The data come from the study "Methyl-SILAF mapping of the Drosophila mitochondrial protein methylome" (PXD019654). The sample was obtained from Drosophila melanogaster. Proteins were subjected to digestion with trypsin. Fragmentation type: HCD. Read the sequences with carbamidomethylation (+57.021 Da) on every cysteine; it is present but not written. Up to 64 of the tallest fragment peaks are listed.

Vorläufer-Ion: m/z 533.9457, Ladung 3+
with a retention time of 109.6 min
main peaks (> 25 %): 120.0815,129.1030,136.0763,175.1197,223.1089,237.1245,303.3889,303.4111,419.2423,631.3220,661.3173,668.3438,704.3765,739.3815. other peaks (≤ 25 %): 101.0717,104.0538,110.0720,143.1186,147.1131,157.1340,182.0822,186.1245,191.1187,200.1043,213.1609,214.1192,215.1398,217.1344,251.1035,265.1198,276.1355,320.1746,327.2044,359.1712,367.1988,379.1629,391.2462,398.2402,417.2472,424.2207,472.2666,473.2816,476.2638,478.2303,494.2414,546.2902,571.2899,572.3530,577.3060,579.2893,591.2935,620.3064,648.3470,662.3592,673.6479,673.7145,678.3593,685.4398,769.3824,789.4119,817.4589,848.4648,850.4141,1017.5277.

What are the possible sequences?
{"TYNVLAAQAPFGGYK": "confident, 99%"}

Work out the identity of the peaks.
101.07 (imm(Q)) | 120.08 (imm(F)) | 129.10 (y1-H2O) | 136.08 (imm(Y)) | 147.11 (y1) | 237.12 (a2) | 265.12 (b2) | 327.20 (int(NVL)) | 359.17 (int(PFGG)) | 367.20 (y3) | 379.16 (b3) | 398.24 (int(NVLA)) | 424.22 (y4) | 478.23 (b4) | 571.29 (y5) | 662.36 (b6) | 668.34 (y6) | 739.38 (y7) | 850.41 (y8-NH3)